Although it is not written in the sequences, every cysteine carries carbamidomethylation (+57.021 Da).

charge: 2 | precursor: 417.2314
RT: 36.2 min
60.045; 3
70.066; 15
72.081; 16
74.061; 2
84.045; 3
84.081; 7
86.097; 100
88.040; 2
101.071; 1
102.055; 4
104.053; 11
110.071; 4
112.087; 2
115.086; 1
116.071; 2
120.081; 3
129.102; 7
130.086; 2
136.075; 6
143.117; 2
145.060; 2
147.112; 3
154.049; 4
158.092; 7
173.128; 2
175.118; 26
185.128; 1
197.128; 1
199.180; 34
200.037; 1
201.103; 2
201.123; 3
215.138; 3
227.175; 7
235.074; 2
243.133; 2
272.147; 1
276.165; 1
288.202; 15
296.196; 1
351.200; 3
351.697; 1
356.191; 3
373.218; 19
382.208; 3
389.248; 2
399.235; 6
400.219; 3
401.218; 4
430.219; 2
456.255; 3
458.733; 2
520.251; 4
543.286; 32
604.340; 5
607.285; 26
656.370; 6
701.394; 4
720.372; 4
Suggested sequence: LLSM[+15.9949]PTR
Reliability: 99%
Other contenders: none found
Calculated mass: 832.4477 Da | Intensity explained: 70% | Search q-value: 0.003 | Precursor neutral mass: 832.448 Da | Cleavage: one end was not made by the enzyme | Order taken from the database: none
Assignments: 175.118 is y1 | 276.165 is y2 | 373.218 is y3 | 520.251 is y4 | 607.285 is y5 | 720.372 is y6 | 227.175 is b2 | 158.092 is y1-17 | 356.191 is y3-17 | 456.255 is y4-64 | 543.286 is y5-64 | 656.370 is y6-64 | 296.196 is b3-18 | 199.180 is a2 | 173.128 is int. LS-28 | 201.123 is int. LS | 235.074 is int. SM[+15.9949] | 60.045 is immonium S | 70.066 is immonium P | 74.061 is immonium T | 86.097 is immonium L/I | 104.053 is immonium M | 112.087 is immonium R-17

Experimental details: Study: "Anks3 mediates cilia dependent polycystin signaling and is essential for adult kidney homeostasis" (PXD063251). Sample from Mus musculus. Sample details: strain: Pkd1 flox/flox; Pax8rtTA; TetOCre; material: primary kidney cell culture; extract: anti-Anks3 immunoprecipitate, 75 kDa gel band. Enzyme used for proteolysis: trypsin. Analysis was carried out on Q Exactive Plus.